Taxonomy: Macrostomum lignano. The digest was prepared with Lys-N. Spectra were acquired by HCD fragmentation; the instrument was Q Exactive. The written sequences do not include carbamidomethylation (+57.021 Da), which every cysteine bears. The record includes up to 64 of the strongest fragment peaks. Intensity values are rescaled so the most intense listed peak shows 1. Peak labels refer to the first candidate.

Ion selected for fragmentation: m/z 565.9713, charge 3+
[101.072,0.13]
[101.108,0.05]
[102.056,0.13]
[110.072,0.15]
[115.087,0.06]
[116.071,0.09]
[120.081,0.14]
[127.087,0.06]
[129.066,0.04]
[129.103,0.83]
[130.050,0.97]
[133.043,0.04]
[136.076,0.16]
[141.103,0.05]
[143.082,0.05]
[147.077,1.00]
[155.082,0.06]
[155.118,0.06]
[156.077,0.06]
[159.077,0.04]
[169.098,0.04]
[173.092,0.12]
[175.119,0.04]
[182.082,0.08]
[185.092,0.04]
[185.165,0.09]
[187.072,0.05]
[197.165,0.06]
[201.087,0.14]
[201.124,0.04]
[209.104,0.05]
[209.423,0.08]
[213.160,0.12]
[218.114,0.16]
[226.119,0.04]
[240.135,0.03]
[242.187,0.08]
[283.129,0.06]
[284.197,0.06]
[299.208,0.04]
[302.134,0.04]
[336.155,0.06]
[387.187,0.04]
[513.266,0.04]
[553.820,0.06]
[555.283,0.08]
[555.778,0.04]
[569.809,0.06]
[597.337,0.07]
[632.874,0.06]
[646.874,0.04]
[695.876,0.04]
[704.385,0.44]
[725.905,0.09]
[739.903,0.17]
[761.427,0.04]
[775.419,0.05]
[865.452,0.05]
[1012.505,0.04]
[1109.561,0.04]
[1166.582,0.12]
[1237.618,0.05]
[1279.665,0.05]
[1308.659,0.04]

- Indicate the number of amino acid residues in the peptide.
  Length: 16 residues.

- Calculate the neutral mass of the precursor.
  1694.892 Da, which is the difference m/z − 1.00728 multiplied by 3.

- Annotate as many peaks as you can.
  * 147.077 = y1 +Q
* 218.114 = y2 +A
* 242.187 = b2 +KL
* 299.208 = b3 +G
* 553.820 = b10²⁺
* 597.337 = b11²⁺ +S
* 646.874 = b12²⁺ +V
* 704.385 = b13²⁺ +D
* 739.903 = b14²⁺ +A
* 775.419 = b15²⁺ +A
* 129.066 = y1-H2O
* 130.050 = y1-NH3
* 201.087 = y2-NH3
* 141.103 = b3-H2O²⁺
* 695.876 = b13-NH3²⁺
* 101.108 = a1
* 115.087 = internal AA-CO
* 127.087 = internal GP-CO
* 143.082 = internal AA
* 155.082 = internal GP
* 159.077 = internal DA-CO
* 187.072 = internal DA
* 302.134 = internal DSV
* 101.072 = Imm-Q

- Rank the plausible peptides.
  KLGPPTQRLDSVDAAQ, 99%

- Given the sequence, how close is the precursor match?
  Calculated m/z 565.9723 implies an error of -1.8 ppm.

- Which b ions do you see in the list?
  b2, b3, b10, b11, b12, b13, b14 and b15.

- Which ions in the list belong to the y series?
  y1 and y2.